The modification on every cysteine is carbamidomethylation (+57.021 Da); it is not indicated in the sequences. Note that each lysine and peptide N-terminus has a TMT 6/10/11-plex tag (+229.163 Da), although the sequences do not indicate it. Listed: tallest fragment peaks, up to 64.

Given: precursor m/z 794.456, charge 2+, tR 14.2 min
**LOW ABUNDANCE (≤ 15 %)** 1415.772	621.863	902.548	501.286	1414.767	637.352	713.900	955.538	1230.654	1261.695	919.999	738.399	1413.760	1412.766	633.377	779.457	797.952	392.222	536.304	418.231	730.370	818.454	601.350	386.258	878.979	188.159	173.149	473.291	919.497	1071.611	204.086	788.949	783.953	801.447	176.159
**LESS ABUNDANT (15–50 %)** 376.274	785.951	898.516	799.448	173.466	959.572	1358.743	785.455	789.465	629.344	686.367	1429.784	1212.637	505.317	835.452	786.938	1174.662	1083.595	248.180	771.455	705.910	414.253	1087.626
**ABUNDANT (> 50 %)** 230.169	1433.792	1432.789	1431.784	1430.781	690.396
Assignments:
- 376.27: y1+ +K
- 505.32: y2+ +E
- 633.38: y3+ +Q
- 690.40: y4+ +G
- 789.47: y5+ +V
- 902.55: y6+ +L
- 959.57: y7+ +G
- 1087.63: y8+ +Q
- 1174.66: y9+ +S
- 1261.70: y10+ +S
- 414.25: b2+ +PS
- 501.29: b3+ +S
- 629.34: b4+ +Q
- 686.37: b5+ +G
- 799.45: b6+ +L
- 898.52: b7+ +V
- 955.54: b8+ +G
- 1083.60: b9+ +Q
- 1212.64: b10+ +E
- 771.46: y5-H2O+
- 386.26: a2+
- 473.29: a3+
- 601.35: a4+
- 785.46: prec-H2O++
- 785.95: prec-NH3++
- 230.17: cleaved tag
Candidates, best first:
1. PSSQGLVGQEK (99%)
PTMs: only the fixed ones | Chemical formula: C63[13C]8H120N16[15N]2O22 | Monoisotopic mass: 1586.9034 Da | Explained intensity: 49% | Bond coverage: 10 of 10

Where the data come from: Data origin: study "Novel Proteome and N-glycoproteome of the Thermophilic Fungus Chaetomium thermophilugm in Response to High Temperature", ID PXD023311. Sample from Thermochaetoides thermophila. Experimental condition: strain: CGMCC 3.17990; material: mycelium; medium: CCM medium; time: 3 days growth; temperature: 30, 50 and 55 °C mixed in one TMT set; fraction: 2. Peptides were produced with trypsin as the protease. Spectra from Q Exactive Plus, fragmentation method HCD.